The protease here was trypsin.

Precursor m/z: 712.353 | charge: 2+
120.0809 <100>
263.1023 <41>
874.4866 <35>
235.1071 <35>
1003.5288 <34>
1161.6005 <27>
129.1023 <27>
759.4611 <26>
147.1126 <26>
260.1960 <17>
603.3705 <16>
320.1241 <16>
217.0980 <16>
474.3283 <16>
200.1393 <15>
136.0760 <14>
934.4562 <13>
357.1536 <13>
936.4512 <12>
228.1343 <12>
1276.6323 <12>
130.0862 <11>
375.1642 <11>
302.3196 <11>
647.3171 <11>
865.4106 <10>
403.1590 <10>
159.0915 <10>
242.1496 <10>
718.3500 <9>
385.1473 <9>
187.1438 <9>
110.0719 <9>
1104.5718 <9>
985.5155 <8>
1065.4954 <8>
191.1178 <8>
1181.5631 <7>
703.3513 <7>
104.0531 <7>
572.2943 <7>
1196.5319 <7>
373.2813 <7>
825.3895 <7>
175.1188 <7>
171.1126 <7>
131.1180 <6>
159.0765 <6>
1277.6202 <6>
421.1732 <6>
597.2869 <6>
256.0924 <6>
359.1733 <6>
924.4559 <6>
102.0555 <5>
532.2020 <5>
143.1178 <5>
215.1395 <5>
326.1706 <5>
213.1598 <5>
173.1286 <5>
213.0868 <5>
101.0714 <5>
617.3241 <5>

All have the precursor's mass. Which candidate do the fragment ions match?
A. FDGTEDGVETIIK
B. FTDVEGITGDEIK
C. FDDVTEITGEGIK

The answer is A, FDGTEDGVETIIK. The b and y ion matches total 14 for A, 3 for B and 5 for C.

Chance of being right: 99%
Matched peaks:
  102.0555 imm E
  120.0809 imm F
  129.1023 y1-H2O+
  130.0862 y1-NH3+
  147.1126 y1+
  159.0765 internal GT
  187.1438 internal TI-CO
  215.1395 internal TI
  235.1071 a2+
  260.1960 y2+
  263.1023 b2+
  320.1241 b3+
  373.2813 y3+
  403.1590 b4-H2O+
  421.1732 b4+
  474.3283 y4+
  532.2020 b5-H2O+
  572.2943 y11-H2O++
  603.3705 y5+
  703.3513 precursor-H2O++
  759.4611 y7+
  874.4866 y8+
  985.5155 y9-H2O+
  1003.5288 y9+
  1104.5718 y10+
  1161.6005 y11+
  1276.6323 y12+